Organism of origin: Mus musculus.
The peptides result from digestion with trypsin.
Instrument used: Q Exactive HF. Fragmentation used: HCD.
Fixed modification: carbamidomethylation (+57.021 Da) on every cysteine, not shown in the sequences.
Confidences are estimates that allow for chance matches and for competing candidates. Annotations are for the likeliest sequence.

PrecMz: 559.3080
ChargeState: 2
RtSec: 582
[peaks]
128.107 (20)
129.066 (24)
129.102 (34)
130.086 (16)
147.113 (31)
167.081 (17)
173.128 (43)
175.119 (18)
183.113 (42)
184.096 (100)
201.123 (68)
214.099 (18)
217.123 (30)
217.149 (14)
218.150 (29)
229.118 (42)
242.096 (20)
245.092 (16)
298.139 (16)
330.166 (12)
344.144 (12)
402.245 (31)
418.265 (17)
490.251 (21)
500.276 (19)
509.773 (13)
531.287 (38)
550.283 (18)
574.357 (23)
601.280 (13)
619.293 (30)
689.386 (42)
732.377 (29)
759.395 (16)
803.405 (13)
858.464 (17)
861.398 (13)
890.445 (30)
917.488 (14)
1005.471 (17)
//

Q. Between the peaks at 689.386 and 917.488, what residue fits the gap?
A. Peak-to-peak difference 228.102; matches lysine (K) with succinylation, residue mass 228.111.

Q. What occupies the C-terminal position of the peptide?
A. Lysine [K].

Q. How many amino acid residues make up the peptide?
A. Length: 10 residues.

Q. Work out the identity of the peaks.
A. 147.113 = y1, 218.150 = y2, 418.265 = y4, 574.357 = y6, 689.386 = y7, 917.488 = y8, 509.773 = y9++, 201.123 = b2, 601.280 = b5, 129.102 = y1-H2O, 130.086 = y1-NH3, 183.113 = b2-H2O, 173.128 = a2

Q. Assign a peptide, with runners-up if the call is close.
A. VTK[Succinyl]DGVTVAK (prob. 99%)